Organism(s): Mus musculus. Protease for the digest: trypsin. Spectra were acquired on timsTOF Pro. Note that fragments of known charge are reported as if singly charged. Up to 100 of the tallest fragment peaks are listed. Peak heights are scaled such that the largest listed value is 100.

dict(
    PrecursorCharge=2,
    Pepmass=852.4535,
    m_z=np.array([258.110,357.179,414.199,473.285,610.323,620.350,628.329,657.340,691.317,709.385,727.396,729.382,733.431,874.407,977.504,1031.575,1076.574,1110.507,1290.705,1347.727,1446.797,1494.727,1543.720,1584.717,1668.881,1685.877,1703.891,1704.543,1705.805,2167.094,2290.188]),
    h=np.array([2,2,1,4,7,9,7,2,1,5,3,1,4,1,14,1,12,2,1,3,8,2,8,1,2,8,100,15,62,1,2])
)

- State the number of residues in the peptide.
  14 residues long.

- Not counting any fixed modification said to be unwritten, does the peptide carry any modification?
  Yes - hydroxyisobutyrylation on K5.

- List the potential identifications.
  * EQVGK[+86.0368]VDEIFGQLR | high, 90%

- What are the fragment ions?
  {"b2": 258.110, "b3": 357.179, "b4": 414.199, "y4": 473.285, "b5-H2O": 610.323, "y5": 620.350, "b5": 628.329, "b6-H2O": 709.385, "b6": 727.396, "y6": 733.431, "y8": 977.504, "y9": 1076.574, "y10": 1290.705, "y11": 1347.727, "y12": 1446.797, "p": 1703.891}

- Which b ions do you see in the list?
  b2, b3, b4, b5 and b6.

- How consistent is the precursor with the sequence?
  Calculated m/z 852.4518 implies an error of +2.0 ppm.